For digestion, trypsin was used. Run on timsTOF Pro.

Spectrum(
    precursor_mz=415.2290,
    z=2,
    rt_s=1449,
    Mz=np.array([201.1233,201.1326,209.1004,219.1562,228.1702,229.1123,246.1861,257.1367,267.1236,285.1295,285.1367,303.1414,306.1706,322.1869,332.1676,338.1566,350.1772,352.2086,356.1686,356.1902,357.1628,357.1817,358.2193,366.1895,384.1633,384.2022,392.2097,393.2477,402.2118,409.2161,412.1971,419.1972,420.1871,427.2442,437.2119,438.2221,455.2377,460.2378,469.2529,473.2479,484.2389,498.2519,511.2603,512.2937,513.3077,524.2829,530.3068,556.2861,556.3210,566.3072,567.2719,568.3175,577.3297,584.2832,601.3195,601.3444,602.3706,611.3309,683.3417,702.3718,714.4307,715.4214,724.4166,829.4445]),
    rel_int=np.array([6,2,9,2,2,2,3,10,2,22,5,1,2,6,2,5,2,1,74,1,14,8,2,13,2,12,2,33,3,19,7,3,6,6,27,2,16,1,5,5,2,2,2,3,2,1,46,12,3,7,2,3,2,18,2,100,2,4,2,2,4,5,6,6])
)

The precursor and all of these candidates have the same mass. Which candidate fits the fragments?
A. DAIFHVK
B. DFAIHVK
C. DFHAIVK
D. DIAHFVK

Choice D (DIAHFVK).

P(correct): 99%
Annotation:
mz,ion
393.2477,y3
530.3068,y4
601.3444,y5
714.4307,y6
437.2119,b4
584.2832,b5
683.3417,b6
228.1702,y2-H2O
512.2937,y4-H2O
419.1972,b4-H2O
201.1233,a2
409.2161,a4
556.2861,a5
209.1004,internal AH
322.1869,internal IAH
356.1686,internal AHF
384.2022,internal HFV
455.2377,internal AHFV
469.2529,internal IAHF